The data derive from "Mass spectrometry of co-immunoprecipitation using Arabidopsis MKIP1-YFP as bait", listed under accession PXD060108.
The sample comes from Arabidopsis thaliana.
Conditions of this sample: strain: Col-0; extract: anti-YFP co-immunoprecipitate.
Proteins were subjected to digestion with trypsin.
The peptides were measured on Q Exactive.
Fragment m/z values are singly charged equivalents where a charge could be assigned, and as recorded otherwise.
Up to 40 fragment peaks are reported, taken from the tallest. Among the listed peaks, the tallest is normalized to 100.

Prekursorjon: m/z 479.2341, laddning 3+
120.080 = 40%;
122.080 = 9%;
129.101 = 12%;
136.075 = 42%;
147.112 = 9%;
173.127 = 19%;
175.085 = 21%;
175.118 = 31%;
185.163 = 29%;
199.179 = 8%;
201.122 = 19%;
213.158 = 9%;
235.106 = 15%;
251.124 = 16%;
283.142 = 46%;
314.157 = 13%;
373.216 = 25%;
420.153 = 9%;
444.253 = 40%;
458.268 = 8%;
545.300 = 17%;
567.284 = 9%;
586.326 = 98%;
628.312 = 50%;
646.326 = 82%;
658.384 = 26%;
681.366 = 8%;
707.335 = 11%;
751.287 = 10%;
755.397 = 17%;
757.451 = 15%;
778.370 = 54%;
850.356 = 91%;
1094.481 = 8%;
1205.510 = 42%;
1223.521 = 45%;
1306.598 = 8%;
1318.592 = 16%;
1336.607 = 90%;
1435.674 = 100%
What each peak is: 175.12 (y1+ +R), 586.33 (y5+), 1094.48 (y10+), 1223.52 (y11+ +E), 1336.61 (y12+ +L), 213.16 (b2+ +VL), 850.36 (b8+), 1205.51 (y11-H2O+), 1318.59 (y12-H2O+), 185.16 (a2+), 1435.67 (p+)
Assignment: VLENLGADPSNIR + a calcium ion in place of two protons (+37.947 Da) (site open) (tentative)